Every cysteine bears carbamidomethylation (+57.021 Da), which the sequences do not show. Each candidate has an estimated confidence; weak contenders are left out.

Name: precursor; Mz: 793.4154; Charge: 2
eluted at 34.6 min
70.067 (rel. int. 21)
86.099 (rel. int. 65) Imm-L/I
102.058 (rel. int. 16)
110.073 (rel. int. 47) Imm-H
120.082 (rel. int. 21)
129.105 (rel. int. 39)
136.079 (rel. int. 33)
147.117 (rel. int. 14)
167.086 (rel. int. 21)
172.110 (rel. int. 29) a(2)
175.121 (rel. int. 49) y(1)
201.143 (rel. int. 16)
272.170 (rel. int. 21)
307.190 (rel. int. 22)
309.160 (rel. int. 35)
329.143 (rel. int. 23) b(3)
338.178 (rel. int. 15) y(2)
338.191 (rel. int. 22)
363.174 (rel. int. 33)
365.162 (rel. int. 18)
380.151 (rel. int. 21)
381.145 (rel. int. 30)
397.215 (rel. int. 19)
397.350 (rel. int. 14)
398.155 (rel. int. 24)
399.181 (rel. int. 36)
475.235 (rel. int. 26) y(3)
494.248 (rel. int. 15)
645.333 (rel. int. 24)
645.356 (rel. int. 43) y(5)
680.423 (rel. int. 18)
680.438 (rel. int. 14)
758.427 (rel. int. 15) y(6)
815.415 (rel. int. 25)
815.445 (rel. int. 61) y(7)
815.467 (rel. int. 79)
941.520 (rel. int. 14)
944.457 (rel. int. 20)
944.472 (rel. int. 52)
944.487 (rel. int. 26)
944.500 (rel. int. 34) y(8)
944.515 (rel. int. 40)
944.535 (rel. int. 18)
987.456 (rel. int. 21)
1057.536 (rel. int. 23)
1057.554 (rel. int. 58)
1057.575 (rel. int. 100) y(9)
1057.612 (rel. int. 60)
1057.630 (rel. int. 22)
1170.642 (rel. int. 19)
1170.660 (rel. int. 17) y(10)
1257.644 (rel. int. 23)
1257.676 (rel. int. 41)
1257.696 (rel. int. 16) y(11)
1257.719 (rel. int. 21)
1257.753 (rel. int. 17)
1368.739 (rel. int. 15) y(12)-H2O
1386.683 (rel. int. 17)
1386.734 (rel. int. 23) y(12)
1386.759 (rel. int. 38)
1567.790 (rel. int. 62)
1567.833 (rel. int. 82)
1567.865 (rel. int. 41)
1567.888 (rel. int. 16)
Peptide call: QAESLLEGLGLHYR
Match probability: 0.99
Formula: C70H112N20O22
Intensity explained: 30%
Backbone bonds with an ion: 11 of 13
Taxon: Streptomyces globisporus
Measured neutral mass: 1584.816 Da
Order taken from the database: Q1-A2, G10-L11

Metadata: Biological source: Streptomyces globisporus. Mycelium sonicated in ammonium bicarbonate, TCA/acetone precipitation, DTT reduction, iodoacetamide alkylation, trypsin/LysC digestion; microflow C18 LC (90 min gradient) on a TripleTOF 5600, positive ESI, data-dependent acquisition. Experimental condition: material: mycelium; setting: rhizosphere isolate of wild medicinal plants; medium: ISP-4 broth; time: 3 days growth; extract: intracellular proteins, tryptic digest. Digestion of the proteins employed trypsin. Instrument | TripleTOF 5600.